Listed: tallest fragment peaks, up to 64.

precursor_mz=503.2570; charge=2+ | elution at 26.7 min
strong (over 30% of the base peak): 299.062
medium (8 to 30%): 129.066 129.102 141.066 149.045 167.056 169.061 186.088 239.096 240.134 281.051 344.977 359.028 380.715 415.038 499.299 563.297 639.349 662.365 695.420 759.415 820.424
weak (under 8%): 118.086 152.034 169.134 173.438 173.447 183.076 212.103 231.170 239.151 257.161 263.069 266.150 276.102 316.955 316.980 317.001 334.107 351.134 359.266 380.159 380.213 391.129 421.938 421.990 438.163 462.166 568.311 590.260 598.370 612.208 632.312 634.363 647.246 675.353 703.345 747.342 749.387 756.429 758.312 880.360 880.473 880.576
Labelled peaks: y1 118.09, b2-NH3 169.06, b2 186.09, y2 231.17, y3 359.27, y5 634.36, b6 647.25, y6 749.39, y7-CH4SO 756.43, b7-NH3 758.31, y7 820.42
Proposed peptide: GQADM[Oxidation]QKLV - high, 99%
Backbone bonds with an ion: 6 of 8; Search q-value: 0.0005

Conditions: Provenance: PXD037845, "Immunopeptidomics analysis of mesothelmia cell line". Sample source (organism): Homo sapiens. The analysis was done without digesting the sample with a protease. Instrument of acquisition: Orbitrap Fusion.